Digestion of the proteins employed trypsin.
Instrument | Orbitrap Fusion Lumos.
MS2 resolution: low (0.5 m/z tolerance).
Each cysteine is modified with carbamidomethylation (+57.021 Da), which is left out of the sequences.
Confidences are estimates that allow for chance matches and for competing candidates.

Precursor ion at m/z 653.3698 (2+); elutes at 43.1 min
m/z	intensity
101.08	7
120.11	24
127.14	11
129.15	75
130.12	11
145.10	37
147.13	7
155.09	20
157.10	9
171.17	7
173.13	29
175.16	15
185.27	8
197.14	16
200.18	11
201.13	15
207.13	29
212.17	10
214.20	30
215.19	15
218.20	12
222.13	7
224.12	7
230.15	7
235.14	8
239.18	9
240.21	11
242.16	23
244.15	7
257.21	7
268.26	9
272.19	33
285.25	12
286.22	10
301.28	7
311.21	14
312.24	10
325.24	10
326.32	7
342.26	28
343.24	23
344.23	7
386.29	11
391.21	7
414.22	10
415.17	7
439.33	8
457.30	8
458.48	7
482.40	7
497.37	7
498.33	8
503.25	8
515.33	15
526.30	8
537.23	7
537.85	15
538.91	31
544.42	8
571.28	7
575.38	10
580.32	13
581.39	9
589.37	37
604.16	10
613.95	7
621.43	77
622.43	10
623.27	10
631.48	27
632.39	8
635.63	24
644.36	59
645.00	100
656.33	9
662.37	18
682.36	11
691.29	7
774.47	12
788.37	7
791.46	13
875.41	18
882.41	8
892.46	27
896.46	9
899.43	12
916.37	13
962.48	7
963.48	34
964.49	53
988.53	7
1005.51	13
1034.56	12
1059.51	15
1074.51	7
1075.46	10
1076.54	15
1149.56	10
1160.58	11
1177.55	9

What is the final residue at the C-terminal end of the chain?
Arginine (R).

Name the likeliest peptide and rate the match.
KTALTEFSRPR
Match probability: 99%

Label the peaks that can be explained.
589.37,y10++
272.19,y2
538.91,y9++
892.46,y7
120.11,F immonium
875.41,y7-NH3
662.37,y5
515.33,y4 or b5
175.16,y1
1076.54,y9
791.46,y6 or b7
1005.51,y8
1034.56,b9
774.47,b7-NH3 or y6-NH3
386.29,a4
1160.58,y10-NH3
414.22,b4
212.17,b2-H2O
1177.55,y10
157.10,y1-H2O
503.25,y8++
498.33,b5-NH3 or y4-NH3
988.53,y8-NH3
301.28,b3
101.08,a1
230.15,b2